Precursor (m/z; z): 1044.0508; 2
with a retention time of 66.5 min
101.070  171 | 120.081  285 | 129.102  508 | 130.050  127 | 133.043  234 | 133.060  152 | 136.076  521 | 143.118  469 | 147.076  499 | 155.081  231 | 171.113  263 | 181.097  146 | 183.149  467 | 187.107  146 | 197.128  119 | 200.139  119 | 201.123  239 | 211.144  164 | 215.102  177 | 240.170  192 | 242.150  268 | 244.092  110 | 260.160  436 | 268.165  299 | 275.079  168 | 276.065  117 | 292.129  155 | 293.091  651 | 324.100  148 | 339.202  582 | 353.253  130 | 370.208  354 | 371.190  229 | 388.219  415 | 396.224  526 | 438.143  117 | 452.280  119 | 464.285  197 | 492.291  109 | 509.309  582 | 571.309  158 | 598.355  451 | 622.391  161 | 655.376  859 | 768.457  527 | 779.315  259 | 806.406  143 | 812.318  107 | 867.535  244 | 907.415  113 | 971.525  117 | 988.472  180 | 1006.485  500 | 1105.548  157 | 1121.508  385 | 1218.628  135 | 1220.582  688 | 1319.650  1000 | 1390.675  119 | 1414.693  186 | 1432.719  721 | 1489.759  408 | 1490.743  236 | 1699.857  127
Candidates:
- DVGSYQEKVDVVLGPIQLQ - 99%
Chemical formula: C93H151N23O31
Monoisotopic mass: 2086.0946 Da
Precursor mass error: -3.6 ppm
Intensity explained: 68%
Backbone bonds with an ion: 12 of 18
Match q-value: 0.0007
Source protein: Scavenger receptor cysteine-rich domain-containing protein DMBT1 (Dmbt1, Q60997)
Protein positions: 2003-2021
Order not fixed by the main ion series: D1-V2, G3-E7, P15-I16
Annotated peaks:
101.070  171 "imm Q" | 120.081  285 "?" | 129.102  508 "?" | 130.050  127 "y1-NH3" | 133.043  234 "?" | 133.060  152 "?" | 136.076  521 "imm Y" | 143.118  469 "internal LG-CO" | 147.076  499 "y1" | 155.081  231 "internal GP" | 171.113  263 "internal LG" | 181.097  146 "?" | 183.149  467 "internal PI-CO" | 187.107  146 "a2" | 197.128  119 "?" | 200.139  119 "?" | 201.123  239 "?" | 211.144  164 "internal PI" | 215.102  177 "b2" | 240.170  192 "?" | 242.150  268 "y2-H2O" | 244.092  110 "?" | 260.160  436 "y2" | 268.165  299 "internal LGP" | 275.079  168 "?" | 276.065  117 "?" | 292.129  155 "internal YQ" | 293.091  651 "?" | 324.100  148 "?" | 339.202  582 "internal PIQ" | 353.253  130 "?" | 370.208  354 "y3-H2O" | 371.190  229 "y3-NH3" | 388.219  415 "y3" | 396.224  526 "internal GPIQ" | 438.143  117 "?" | 452.280  119 "?" | 464.285  197 "?" | 492.291  109 "?" | 509.309  582 "?" | 571.309  158 "?" | 598.355  451 "y5" | 622.391  161 "?" | 655.376  859 "y6" | 768.457  527 "y7" | 779.315  259 "b7" | 806.406  143 "?" | 812.318  107 "?" | 867.535  244 "y8" | 907.415  113 "b8" | 971.525  117 "?" | 988.472  180 "b9-H2O" | 1006.485  500 "b9" | 1105.548  157 "?" | 1121.508  385 "b10" | 1218.628  135 "?" | 1220.582  688 "b11" | 1319.650  1000 "b12" | 1390.675  119 "?" | 1414.693  186 "?" | 1432.719  721 "b13" | 1489.759  408 "b14" | 1490.743  236 "?" | 1699.857  127 "?"

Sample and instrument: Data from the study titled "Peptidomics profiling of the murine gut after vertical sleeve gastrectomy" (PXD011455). Source organism: Mus musculus. Experimental condition: extract: 80% acetonitrile supernatant, HLB solid phase extraction, reduced and alkylated peptides. Note that the peptides were measured with no protease digestion. Acquisition instrument: Q Exactive.